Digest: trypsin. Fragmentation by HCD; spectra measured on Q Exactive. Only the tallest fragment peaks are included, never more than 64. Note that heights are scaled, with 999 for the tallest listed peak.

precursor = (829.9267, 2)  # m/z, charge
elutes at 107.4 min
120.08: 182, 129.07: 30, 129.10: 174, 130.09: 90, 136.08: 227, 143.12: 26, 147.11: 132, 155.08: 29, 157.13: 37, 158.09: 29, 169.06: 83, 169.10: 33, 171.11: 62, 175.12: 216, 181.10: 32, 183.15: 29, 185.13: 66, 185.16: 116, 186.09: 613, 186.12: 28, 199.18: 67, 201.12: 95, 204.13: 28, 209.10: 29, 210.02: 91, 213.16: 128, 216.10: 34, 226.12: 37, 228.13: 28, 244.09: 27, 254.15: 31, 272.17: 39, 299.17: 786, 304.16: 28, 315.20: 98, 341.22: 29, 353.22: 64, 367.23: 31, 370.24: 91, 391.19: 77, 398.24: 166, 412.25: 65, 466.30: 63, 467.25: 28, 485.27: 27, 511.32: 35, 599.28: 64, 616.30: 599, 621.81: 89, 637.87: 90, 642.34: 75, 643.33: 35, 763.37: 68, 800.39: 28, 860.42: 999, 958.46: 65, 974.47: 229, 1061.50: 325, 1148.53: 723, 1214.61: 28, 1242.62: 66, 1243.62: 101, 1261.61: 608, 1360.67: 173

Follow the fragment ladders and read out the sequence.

The precursor appears at m/z 829.9267 with charge 2+; its neutral mass is 1657.839 Da.

Reading the y ions from the C-terminus, with water plus a proton (19.018) as the start:
y1 175.12: +156.10 = R
y2 304.16: +129.04 = E
y3 391.19: +87.03 = S
y 616.30: +225.11 = a gap that may be P + Q (this step gives no order)
y 763.37: +147.07 = F
y 860.42: +97.05 = P
y 974.47: +114.05 = N
y 1061.50: +87.03 = S
y 1148.53: +87.03 = S
y 1261.61: +113.08 = L/I
y 1360.67: +99.06 = V
What is left from the last y ion to MH+: 298.18 = an unread stretch

Beginning at a proton (1.007), read the b ions from the N-terminus:
b2 186.09: +185.08 = a gap that may be A + N, or G + Q (this step gives no order)
b3 299.17: +113.08 = L/I
b4 398.24: +99.07 = V
b5 511.32: +113.08 = L/I

These steps get as far as [185.08]LVLSSNPF[225.11]SER, leaving the gaps open. Mass does not tell L from I, so L stands for either.

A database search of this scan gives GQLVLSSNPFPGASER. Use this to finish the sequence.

The gap of 185.08 is GQ, calculated 185.080.
The gap of 225.11 is PGA, calculated 225.111.
The whole peptide comes to 1657.842 Da, against 1657.839 measured.

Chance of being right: 99%
Explained peaks: y1 (175.12), y2 (304.16), y3 (391.19), y6 (616.30), y7 (763.37), y8 (860.42), y9 (974.47), y10 (1061.50), y11 (1148.53), y12 (1261.61), y13 (1360.67), b2 (186.09), b3 (299.17), b4 (398.24), b5 (511.32), y6-NH3 (599.28), b2-NH3 (169.06), a2 (158.09), a4 (370.24), int. GA (129.07), int. PG (155.08), int. LV-CO (185.16), int. LS (201.12), int. LV (213.16), int. GAS (216.10), int. PGA (226.12), int. QLV (341.22), imm F (120.08)